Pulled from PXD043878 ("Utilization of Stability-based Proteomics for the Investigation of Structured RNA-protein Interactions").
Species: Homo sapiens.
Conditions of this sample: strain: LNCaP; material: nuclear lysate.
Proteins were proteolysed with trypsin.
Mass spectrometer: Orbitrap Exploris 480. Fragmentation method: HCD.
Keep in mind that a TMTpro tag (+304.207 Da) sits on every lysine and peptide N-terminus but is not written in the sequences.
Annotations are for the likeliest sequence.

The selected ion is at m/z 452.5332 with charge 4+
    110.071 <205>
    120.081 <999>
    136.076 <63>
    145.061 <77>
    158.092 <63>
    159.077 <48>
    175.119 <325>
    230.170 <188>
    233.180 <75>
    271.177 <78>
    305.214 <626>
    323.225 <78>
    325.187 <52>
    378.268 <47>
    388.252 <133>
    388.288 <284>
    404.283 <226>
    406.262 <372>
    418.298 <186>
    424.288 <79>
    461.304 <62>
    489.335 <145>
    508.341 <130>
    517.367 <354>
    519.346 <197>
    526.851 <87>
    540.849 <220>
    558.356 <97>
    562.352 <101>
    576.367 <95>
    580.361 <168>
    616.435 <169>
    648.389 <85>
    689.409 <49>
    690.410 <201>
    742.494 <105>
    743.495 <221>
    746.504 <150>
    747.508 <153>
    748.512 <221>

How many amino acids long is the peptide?
7 residues in total.

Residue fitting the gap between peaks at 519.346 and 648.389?
The match is glutamate (E): gap 129.043, residue mass 129.043.

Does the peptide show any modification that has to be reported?
No, none to report.

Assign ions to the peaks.
580.361 y2, 406.262 b1, 519.346 b2, 648.389 b3, 540.849 b4²⁺, 562.352 y2-H2O, 378.268 a1, 120.081 Imm-F, 305.214 whole tag

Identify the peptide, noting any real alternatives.
TIEKFEK (confidence 0.99)

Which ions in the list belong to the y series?
y2.

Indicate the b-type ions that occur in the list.
b1, b2, b3 and b4.

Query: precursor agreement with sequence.
With a calculated m/z of 452.5341, the error comes to -2.0 ppm.